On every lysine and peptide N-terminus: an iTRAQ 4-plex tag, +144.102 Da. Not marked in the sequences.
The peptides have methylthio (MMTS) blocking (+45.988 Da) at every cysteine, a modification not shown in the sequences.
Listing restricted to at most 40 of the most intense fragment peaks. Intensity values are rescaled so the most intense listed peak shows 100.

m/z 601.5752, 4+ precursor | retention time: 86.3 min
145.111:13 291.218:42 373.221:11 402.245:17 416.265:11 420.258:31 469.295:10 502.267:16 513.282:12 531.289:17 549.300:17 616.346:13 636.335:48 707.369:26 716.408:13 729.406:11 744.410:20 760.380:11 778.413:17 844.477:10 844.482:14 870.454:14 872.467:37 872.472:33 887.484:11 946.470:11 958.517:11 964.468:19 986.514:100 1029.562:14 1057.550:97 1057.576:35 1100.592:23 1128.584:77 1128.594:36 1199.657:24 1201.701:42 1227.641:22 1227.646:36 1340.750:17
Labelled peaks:
145.11 → cleaved tag
291.22 → y1
402.25 → y2-H2O
420.26 → y2
531.29 → y3-H2O
549.30 → y3
616.35 → b4
636.34 → y4
707.37 → y5
744.41 → b6
778.41 → y6
844.48 → a7
872.47 → b7
946.47 → y8-H2O
958.52 → a8
964.47 → y8
986.51 → b8
1029.56 → a9
1057.55 → b9
1100.59 → a10
1128.58 → b10
1199.66 → a11
1227.65 → b11
1340.75 → b12
Sequence: LRDSGAQNAAVLVGEAASEEK (0.99)
Modifications: only the fixed ones; Formula: C95[13C]6H171N29[15N]2O36; Calculated mass: 2402.2645 Da; Precursor mass error: +3.0 ppm; Intensity explained: 71%

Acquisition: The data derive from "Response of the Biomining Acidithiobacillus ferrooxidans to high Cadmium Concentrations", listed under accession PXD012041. The sample was obtained from Acidithiobacillus ferrooxidans ATCC 53993. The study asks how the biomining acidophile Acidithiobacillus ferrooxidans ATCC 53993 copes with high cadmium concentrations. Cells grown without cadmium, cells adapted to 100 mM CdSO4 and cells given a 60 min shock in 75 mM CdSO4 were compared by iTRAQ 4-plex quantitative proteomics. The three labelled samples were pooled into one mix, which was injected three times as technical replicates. Recorded for this sample: strain: ATCC 53993; material: cells; itraq mix: control (114), adapted to 100 mM CdSO4 (115), 60 min shock in 75 mM CdSO4 (116). The digesting enzyme was trypsin. Acquisition was done on TripleTOF 5600.